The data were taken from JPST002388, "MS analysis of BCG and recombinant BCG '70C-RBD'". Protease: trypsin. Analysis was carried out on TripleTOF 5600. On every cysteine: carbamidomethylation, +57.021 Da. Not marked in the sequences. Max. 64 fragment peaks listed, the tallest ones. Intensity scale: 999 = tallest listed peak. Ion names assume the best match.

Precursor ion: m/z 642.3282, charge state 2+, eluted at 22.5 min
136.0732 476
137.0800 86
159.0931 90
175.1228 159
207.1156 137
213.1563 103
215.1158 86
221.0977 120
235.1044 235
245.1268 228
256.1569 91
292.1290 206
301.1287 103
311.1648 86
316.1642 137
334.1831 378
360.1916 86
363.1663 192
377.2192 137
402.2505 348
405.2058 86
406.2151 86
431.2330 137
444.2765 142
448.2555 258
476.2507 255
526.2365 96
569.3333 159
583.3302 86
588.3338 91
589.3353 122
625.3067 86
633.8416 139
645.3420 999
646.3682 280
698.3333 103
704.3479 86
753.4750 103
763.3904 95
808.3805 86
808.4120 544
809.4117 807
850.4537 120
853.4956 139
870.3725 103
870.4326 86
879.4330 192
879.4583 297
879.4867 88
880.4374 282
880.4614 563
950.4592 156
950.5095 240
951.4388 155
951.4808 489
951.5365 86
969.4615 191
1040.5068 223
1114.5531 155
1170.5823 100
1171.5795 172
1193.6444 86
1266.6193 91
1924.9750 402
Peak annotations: y1 = 175.1228; y4 = 402.2505; y5 = 588.3338; y6 = 645.3420; y7 = 808.4120; y8 = 879.4583; y9 = 950.4592; y11 = 1170.5823; b3 = 334.1831; b4 = 405.2058; b5 = 476.2507; y2-NH3 = 215.1158; b3-H2O = 316.1642; a4 = 377.2192; a5 = 448.2555; precursor-NH3 2+ = 633.8416; GYA internal = 292.1290; GWG internal = 301.1287; GYAA internal = 363.1663; imm Y = 136.0732; imm W = 159.0931
Candidate sequences: {"LGYAAYGWGLGR": "high"}
Modified residues: none | Calculated mass: 1282.6459 Da | Precursor error: -3.1 ppm | Intensity explained: 41% | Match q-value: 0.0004 | Precursor neutral mass: 1282.642 Da